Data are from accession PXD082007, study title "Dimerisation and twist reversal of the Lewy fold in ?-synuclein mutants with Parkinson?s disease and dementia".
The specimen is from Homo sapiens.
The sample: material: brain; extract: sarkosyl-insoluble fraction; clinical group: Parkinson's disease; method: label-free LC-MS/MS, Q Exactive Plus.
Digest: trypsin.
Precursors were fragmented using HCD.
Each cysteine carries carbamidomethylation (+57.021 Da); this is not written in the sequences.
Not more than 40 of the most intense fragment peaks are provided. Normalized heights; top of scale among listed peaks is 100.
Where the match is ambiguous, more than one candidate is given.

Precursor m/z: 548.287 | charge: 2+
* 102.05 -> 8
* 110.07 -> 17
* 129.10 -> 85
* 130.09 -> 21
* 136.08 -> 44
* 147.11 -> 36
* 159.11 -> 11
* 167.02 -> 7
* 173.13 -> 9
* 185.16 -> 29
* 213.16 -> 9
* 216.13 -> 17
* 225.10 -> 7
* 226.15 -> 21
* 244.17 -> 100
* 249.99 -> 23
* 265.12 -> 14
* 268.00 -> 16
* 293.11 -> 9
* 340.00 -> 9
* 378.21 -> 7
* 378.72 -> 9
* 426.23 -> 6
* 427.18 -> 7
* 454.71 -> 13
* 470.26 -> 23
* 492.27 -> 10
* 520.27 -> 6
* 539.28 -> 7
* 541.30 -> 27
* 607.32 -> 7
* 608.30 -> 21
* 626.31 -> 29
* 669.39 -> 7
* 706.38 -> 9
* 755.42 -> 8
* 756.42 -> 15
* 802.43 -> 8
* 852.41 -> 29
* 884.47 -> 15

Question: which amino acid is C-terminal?
That is lysine (K).

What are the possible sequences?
{"[Gln->pyro-Glu]-QDLSKAPEPK": "confident"}

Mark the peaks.
ion	m/z
imm. E	102.05
y1-H2O	129.10
y1-NH3	130.09
y1	147.11
int(SK)	216.13
y2-H2O	226.15
y2	244.17
y7 2+	378.72
int(KAPE)	426.23
b4	427.18
y4	470.26
parent-H2O 2+	539.28
y5	541.30
b6-H2O	608.30
b6	626.31
y6	669.39
y7	756.42
b8	852.41

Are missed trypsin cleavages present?
The number of missed sites is 1: after K5.

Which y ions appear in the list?
y1, y2, y4, y5, y6 and y7.

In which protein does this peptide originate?
Protein piccolo (PCLO, Q9Y6V0), residues 692 to 701.